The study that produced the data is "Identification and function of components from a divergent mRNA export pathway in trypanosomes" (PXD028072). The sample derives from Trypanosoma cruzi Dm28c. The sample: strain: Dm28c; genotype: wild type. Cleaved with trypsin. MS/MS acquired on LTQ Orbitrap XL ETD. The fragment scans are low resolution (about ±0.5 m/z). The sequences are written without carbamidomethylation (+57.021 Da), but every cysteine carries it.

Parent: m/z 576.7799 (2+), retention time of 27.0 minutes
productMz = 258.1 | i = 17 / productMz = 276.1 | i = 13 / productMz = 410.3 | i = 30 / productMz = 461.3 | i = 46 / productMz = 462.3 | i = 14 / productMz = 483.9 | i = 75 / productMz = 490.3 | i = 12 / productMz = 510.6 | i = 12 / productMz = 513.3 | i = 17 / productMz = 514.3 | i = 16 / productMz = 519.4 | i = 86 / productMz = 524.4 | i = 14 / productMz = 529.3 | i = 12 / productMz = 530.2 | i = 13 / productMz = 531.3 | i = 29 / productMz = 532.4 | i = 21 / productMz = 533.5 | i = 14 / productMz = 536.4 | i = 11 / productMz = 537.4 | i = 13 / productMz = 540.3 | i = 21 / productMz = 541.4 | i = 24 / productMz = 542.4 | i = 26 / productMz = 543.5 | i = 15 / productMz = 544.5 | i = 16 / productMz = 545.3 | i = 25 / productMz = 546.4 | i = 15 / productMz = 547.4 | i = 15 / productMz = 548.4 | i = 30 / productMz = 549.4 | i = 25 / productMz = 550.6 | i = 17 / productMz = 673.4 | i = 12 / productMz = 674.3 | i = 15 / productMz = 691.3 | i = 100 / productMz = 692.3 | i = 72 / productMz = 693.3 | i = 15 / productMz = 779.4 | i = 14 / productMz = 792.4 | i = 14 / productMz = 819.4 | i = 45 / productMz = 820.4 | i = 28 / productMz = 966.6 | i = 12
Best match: DAFKDDSVQK - 99%
Molecular formula: C49H77N13O19
Theoretical neutral mass: 1151.5459 Da
Mass error: -0.5 ppm
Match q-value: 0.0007
Protein match: Flagellum attachment zone protein 3 (TCDM_03809, V5BSM8)
Location: 59-68
Residues whose order the peaks leave open: V8-K10
Annotation:
258.1: y2-NH3
410.3: y7++
461.3: y4
483.9: y8++
519.4: y9++
674.3: b6-H2O or y6-NH3
691.3: y6
779.4: b7
819.4: y7
820.4: y7 isotope
966.6: y8